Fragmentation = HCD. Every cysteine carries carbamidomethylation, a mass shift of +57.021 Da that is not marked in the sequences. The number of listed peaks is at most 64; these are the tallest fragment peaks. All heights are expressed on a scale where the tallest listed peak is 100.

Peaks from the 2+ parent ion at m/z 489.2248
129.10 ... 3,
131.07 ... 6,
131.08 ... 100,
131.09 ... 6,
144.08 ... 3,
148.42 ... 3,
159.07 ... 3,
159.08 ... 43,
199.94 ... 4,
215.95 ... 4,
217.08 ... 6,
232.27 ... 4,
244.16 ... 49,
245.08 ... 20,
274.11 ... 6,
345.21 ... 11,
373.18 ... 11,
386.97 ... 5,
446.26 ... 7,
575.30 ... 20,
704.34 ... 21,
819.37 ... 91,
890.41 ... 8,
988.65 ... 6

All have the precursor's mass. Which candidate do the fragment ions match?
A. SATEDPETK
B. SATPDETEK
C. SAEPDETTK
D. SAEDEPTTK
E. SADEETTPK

Choose E, SADEETTPK.

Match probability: 99%
Fragment ions: y_1-H2O 129.10 | a_2 131.08 | b_2 159.08 | int(DE-CO) 217.08 | y_2 244.16 | int(DE) 245.08 | b_3 274.11 | y_3 345.21 | y_4 446.26 | y_5 575.30 | y_6 704.34 | y_7 819.37 | y_8 890.41